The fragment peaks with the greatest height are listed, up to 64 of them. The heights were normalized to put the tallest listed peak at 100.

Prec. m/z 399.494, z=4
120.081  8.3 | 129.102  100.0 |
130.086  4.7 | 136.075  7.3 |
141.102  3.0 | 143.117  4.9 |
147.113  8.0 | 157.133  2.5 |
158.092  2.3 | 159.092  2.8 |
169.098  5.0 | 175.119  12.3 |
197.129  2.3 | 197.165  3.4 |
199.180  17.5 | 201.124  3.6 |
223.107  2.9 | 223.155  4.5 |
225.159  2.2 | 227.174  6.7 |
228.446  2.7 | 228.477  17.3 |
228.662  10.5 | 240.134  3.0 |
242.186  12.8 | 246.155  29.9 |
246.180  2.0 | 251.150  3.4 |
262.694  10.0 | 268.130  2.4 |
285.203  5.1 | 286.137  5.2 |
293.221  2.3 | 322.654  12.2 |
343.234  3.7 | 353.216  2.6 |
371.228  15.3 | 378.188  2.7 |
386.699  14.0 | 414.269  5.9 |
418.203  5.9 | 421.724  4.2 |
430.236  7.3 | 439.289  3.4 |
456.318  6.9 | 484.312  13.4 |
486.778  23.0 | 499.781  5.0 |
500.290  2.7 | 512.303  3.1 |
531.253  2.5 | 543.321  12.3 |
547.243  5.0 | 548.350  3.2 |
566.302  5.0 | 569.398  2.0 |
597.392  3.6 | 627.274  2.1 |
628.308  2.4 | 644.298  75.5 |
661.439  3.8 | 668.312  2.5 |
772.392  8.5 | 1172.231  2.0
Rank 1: IKEIILLKPEGDAR (prob. 99%)
Calculated monoisotopic mass: 1593.9454 Da | Residues whose order the peaks leave open: I1-K2, G11-D12
Fragment assignments: 158.092 y1-NH3; 175.119 y1; 225.159 b2-NH3; 242.186 b2; 246.155 y2; 322.654 y6^2; 343.234 a3; 353.216 b3-H2O; 371.228 b3; 378.188 y7-NH3^2; 386.699 y7^2; 418.203 y4; 456.318 a4; 484.312 b4; 499.781 y9^2; 547.243 y5; 569.398 a5; 597.392 b5; 627.274 y6-NH3; 644.298 y6; 772.392 y7

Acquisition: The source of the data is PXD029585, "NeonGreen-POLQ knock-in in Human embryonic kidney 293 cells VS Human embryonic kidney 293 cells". The analysed material came from Homo sapiens. Recorded for this sample: strain: HEK-293T; material: nuclear extract; extract: mNeonGreen-Trap immunoprecipitation. Digestion protease: trypsin. The fragmentation method was HCD, and the measurements were made on Orbitrap Exploris 480.